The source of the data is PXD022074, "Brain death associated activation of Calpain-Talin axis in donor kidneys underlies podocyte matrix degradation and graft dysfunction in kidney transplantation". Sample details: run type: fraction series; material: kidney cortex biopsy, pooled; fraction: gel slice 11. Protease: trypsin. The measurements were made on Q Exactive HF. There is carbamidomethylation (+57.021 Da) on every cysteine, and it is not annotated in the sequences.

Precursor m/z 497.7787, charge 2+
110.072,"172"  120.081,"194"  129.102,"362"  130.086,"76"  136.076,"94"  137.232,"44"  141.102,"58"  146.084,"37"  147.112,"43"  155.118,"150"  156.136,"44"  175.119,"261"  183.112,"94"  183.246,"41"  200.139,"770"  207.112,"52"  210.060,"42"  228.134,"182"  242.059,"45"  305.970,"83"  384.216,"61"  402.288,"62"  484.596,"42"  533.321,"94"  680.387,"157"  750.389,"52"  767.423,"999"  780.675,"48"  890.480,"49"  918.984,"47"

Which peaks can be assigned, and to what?
175.119 -> y1 +R, 402.288 -> y3 +VK, 533.321 -> y4 +M, 680.387 -> y5 +F, 767.423 -> y6 +S, 384.216 -> y6++, 228.134 -> b2 +NI, 750.389 -> y6-NH3, 200.139 -> a2, 120.081 -> immonium F

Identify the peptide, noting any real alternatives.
{"NISFMVKR": "99%"}